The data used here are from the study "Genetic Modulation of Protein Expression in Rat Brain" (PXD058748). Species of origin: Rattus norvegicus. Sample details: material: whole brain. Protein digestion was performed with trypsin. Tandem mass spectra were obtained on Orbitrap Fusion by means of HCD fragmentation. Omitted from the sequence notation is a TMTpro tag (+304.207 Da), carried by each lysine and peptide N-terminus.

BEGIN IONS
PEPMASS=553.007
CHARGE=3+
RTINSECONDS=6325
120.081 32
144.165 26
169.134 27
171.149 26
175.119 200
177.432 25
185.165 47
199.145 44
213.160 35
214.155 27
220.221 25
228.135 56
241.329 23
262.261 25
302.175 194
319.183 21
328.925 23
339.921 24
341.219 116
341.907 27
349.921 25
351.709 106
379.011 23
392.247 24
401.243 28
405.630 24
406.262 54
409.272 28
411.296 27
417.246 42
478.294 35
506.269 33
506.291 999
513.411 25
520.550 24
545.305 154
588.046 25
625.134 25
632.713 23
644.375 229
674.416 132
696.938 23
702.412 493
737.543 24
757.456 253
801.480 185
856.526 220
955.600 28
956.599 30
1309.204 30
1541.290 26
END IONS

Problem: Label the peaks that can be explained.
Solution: 175.119 = y1, 417.246 = y3, 545.305 = y4, 644.375 = y5, 757.456 = y6, 856.526 = y7, 955.600 = y8, 392.247 = b1, 506.291 = b3, 702.412 = b5, 801.480 = b6, 674.416 = a5, 171.149 = int VV-28, 185.165 = int VL-28, 199.145 = int VV, 213.160 = int VL, 228.135 = int VQ, 341.219 = int LVQ, 411.296 = int VVVL, 956.599 = y8 M+1

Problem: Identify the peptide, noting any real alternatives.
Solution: SGGPVVVLVQLER
Confidence: 99%

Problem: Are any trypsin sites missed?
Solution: No.

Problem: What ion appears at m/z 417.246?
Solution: Peak m/z 417.246 -> y3: the last 3 residues (LER), charge 1+.